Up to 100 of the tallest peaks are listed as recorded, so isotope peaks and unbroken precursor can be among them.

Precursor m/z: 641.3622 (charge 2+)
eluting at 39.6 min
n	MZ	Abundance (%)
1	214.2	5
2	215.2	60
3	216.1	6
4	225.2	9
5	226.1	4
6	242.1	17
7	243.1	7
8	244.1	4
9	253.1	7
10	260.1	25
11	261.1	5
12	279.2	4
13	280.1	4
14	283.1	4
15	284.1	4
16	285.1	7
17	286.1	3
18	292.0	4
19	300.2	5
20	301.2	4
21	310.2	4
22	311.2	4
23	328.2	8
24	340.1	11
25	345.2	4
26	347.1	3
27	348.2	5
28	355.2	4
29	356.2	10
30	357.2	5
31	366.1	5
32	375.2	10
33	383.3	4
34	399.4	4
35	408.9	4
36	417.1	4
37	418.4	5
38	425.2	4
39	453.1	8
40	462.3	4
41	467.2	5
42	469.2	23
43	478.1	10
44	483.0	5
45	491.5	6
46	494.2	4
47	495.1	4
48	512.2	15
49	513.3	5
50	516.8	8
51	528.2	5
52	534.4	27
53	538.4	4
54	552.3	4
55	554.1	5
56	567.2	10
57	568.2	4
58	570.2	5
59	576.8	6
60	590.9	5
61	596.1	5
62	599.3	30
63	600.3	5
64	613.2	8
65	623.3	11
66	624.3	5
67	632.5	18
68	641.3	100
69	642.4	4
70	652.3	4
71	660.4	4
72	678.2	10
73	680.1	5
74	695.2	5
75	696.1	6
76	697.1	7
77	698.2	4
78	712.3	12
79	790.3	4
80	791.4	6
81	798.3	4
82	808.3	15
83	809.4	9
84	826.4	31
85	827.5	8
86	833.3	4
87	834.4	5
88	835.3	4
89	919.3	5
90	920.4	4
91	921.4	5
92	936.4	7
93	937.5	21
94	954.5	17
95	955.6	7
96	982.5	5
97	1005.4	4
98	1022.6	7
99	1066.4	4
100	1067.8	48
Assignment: TLLQNISHDLK
Probability correct: 99%
Close rivals: nothing close
Theoretical neutral mass: 1280.7089 Da | Mass error: +0.8 ppm | Intensity explained: 41% | Bonds covered: 8 of 10 | Protein: Sensor histidine kinase CssS (cssS, O32193) | Position in protein: 243-253 | Taxon: Bacillus subtilis | Measured neutral mass: 1280.710 Da
Peak assignments: b2 215.2 | y2-18 242.1 | y2 260.1 | b3-18 310.2 | b3 328.2 | y3 375.2 | y4-18 494.2 | y4 512.2 | y4 M+1 513.3 | y9^2 534.4 | b5-18 552.3 | b5 570.2 | y5 599.3 | y5 M+1 600.3 | precursor-18^2 632.5 | y6 712.3 | y7 826.4 | y7 M+1 827.5 | y8-18 936.4 | y8 954.5 | y8 M+1 955.6 | b9-17 1005.4 | b9 1022.6 | y9 1067.8

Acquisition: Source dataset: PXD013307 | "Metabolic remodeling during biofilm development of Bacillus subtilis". Organism: Bacillus subtilis subsp. subtilis NCIB 3610 = ATCC 6051 = DSM 10. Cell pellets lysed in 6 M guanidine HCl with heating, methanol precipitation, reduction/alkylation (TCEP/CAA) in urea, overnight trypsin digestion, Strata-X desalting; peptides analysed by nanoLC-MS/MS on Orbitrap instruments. Conditions of this sample: strain: NCIB 3610; material: pellicle biofilm cells; time: 32 h. The digesting enzyme was trypsin. The peptide ions were fragmented by HCD. Fragments were measured at unit resolution, so match them within 0.5 m/z.